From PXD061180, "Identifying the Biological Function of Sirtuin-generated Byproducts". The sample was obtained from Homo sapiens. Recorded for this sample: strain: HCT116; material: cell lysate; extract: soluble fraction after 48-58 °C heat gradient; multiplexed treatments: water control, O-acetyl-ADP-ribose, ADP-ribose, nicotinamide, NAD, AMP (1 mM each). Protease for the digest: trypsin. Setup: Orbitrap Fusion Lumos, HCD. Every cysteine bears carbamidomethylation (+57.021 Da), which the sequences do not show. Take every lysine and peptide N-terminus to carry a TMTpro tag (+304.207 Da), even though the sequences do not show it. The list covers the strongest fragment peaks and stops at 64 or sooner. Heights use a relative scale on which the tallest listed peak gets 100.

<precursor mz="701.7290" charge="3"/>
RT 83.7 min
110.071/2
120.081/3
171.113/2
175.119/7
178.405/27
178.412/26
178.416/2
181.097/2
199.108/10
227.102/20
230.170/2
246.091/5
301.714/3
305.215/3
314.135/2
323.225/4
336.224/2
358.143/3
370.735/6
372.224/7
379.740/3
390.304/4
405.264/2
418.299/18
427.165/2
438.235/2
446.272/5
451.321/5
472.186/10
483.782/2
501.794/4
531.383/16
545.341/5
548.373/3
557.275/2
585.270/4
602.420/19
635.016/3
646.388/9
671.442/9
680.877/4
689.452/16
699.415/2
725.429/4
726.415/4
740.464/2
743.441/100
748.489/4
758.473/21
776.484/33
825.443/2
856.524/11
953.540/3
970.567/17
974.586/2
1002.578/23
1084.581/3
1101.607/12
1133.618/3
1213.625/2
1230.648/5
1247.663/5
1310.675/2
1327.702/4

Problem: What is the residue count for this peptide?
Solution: 17 residues.

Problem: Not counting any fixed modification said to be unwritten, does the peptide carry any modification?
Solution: No, none.

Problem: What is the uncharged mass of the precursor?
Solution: Subtract 1.00728 from the m/z and multiply the result by 3: 2102.165 Da.

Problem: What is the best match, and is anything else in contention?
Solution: IIASSPEMNLPTVSALR 99%

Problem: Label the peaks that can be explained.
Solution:
| m/z | ion |
|---|---|
| 171.113 | internal-PT-CO |
| 175.119 | y1 |
| 181.097 | internal-PT-H2O |
| 199.108 | internal-PT |
| 227.102 | internal-PE |
| 246.091 | internal-MN |
| 305.215 | intact tag |
| 314.135 | internal-SPE |
| 358.143 | internal-PEM |
| 372.224 | y7^2 |
| 390.304 | a1 |
| 418.299 | b1 |
| 446.272 | y4 |
| 472.186 | internal-PEMN |
| 531.383 | b2 |
| 545.341 | y5 |
| 585.270 | internal-PEMNL |
| 602.420 | b3 |
| 646.388 | y6 |
| 671.442 | b4-H2O |
| 689.452 | b4 |
| 725.429 | y7-H2O |
| 726.415 | y7-NH3 |
| 743.441 | y7 |
| 748.489 | a5 |
| 758.473 | b5-H2O |
| 776.484 | b5 |
| 856.524 | y8 |
| 953.540 | y9-NH3 |
| 970.567 | y9 |
| 974.586 | a7 |
| 1002.578 | b7 |
| 1084.581 | y10-NH3 |
| 1101.607 | y10 |
| 1133.618 | b8 |
| 1213.625 | y11-NH3 |
| 1230.648 | y11 |
| 1247.663 | b9 |
| 1310.675 | y12-NH3 |
| 1327.702 | y12 |

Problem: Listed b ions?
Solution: b1, b2, b3, b4, b5, b7, b8 and b9.